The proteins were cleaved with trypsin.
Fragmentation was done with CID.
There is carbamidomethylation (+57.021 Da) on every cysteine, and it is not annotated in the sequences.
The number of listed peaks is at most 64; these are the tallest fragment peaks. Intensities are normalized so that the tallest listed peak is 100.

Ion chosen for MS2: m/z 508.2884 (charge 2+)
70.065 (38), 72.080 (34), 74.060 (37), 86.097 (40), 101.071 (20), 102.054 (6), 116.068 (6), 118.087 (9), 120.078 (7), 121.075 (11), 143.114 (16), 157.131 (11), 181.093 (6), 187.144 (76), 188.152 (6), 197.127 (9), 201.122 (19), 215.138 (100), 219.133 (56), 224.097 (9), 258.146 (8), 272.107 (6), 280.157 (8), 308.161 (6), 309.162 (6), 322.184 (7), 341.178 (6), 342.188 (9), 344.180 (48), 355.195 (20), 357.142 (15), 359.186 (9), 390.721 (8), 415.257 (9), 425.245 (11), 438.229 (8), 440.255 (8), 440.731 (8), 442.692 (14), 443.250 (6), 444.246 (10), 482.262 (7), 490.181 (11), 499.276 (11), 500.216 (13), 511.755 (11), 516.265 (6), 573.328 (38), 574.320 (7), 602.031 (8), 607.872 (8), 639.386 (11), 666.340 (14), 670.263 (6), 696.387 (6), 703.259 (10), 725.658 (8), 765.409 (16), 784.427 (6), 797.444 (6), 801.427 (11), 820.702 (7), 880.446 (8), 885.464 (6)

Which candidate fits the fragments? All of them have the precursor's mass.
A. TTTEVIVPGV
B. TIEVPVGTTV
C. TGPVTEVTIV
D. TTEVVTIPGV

Answer: B
Matching the b and y ions to the spectrum gives 1 for A, 9 for B, 2 for C and 1 for D.

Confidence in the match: 0.98
Marked peaks: imm(P) (70.065), imm(V) (72.080), a1 (74.060), imm(L/I) (86.097), imm(E) (102.054), y1 (118.087), a2 (187.144), b2-H2O (197.127), y2-H2O (201.122), b2 (215.138), y2 (219.133), int(VGT) (258.146), b3 (344.180), int(PVGT) (355.195), y4-H2O (359.186), a4 (415.257), b4-H2O (425.245), b4 (443.250), prec-H2O++ (499.276), y6 (573.328), b7 (696.387), b8 (797.444), y8 (801.427)